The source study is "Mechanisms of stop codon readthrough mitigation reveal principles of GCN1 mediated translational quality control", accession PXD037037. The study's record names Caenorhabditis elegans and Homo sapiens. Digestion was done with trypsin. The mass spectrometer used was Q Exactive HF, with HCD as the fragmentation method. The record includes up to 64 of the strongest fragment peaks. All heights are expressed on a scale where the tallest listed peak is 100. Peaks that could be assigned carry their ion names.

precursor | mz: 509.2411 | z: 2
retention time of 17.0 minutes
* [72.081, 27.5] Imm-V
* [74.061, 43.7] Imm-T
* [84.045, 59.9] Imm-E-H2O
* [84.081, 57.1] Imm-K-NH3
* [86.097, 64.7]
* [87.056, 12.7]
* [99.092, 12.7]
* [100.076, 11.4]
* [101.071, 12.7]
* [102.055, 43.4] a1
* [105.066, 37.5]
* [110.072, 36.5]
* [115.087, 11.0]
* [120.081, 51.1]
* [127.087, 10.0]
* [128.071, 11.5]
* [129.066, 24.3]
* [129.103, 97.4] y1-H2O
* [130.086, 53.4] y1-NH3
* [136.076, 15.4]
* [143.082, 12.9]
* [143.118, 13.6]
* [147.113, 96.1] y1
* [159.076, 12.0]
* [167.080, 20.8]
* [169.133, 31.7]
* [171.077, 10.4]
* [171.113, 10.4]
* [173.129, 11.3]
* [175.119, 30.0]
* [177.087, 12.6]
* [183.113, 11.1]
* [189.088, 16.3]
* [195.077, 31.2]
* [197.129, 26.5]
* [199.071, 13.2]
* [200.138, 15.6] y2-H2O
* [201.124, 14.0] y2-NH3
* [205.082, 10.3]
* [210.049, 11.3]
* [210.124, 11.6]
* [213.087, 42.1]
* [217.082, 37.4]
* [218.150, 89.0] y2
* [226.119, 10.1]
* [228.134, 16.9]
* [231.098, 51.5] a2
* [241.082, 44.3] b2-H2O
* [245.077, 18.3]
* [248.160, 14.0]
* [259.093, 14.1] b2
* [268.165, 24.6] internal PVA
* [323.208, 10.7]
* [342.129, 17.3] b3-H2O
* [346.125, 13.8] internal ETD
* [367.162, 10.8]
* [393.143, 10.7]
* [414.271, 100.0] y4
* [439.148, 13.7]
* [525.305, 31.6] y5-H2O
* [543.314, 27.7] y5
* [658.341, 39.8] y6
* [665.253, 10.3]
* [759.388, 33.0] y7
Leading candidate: EETDEPVAK
Assignment confidence: 0.99
Alternatives: n/a
Precursor error: +1.4 ppm
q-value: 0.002
Stretches of unproven order: P6-V7